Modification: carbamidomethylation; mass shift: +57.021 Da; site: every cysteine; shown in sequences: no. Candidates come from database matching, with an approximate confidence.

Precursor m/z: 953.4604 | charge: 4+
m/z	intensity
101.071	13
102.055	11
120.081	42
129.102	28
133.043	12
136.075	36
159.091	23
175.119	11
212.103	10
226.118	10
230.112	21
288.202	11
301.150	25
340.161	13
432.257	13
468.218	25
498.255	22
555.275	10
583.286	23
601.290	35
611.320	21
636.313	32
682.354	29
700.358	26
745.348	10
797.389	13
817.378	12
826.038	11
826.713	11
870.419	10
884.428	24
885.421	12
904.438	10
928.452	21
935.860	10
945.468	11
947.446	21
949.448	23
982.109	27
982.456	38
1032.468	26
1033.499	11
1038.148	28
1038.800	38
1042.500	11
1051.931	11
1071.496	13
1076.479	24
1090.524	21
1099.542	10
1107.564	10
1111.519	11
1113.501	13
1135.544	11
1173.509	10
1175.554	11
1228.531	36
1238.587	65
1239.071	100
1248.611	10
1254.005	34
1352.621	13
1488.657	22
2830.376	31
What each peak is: y20²⁺ = 1238.587 | imm(F) = 120.081 | y10 = 1228.531 | b7 = 601.290 | int. PAPNQQ = 636.313 | b8-H2O = 682.354 | b8 = 700.358 | b4 = 301.150 | int. PNQQ = 468.218 | b7-H2O = 583.286 | y23³⁺ = 949.448 | imm(W) = 159.091 | b3 = 230.112 | imm(Q) = 101.071 | int. PNQ = 340.161 | y9 = 1113.501 | y4 = 432.257 | imm(C(cam)) = 133.043 | imm(E) = 102.055 | y1 = 175.119 | y20³⁺ = 826.038 | y7 = 870.419 | b3-H2O = 212.103
Candidate peptides:
* SAAATQAVPAPNQQPEVFCNQIFIN[+0.9840]NEWHDAVSR [85%]
PTMs: deamidation on N25
Chemical formula: C166H248N48O54S
Calculated monoisotopic mass: 3809.7856 Da
Precursor error: +7.0 ppm
Source protein: Aldehyde dehydrogenase, mitochondrial (ALDH2, P05091)
Location: 18-51
Observed mass: 3809.812 Da
Residues whose order the peaks leave open: S1-A3, T5-A7, P9-P11, N12-Q14, P15-I24, N26-E27, W28-D30, A31-S33

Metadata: The sample originates from Homo sapiens. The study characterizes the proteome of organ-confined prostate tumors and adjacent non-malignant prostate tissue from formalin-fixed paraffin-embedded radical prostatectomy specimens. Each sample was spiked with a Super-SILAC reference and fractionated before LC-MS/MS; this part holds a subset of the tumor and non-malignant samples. Experimental condition: material: prostate tissue (FFPE radical prostatectomy); extract: whole cell protein extract, SAX fractionated; method: Super-SILAC spike-in reference, Q Exactive. How were the ions fragmented? By HCD.